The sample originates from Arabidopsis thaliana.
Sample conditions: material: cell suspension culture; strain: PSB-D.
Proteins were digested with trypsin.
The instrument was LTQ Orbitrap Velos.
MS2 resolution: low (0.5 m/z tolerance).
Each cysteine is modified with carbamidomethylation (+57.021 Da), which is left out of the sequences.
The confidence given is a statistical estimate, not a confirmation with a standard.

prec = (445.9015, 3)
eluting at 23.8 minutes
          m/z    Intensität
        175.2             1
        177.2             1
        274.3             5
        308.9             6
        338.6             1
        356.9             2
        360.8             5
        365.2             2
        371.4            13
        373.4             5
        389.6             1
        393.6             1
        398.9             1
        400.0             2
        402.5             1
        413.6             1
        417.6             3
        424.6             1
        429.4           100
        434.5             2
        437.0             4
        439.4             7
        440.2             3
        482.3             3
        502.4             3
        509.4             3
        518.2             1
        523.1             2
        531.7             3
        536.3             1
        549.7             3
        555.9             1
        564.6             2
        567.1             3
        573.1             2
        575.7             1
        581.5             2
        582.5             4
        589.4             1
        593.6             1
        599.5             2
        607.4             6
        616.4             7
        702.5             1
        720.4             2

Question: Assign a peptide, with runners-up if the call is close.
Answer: TAAYEALNEVVR
Assignment confidence: firm

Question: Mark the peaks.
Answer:
| m/z | ion |
|---|---|
| 274.3 | y2 |
| 360.8 | b7 2+ |
| 373.4 | y3 |
| 482.3 | b9 2+ |
| 502.4 | y4 |
| 582.5 | y10 2+ |
| 599.5 | y5-NH3 |
| 607.4 | b6 |
| 616.4 | y5 |
| 720.4 | b7 |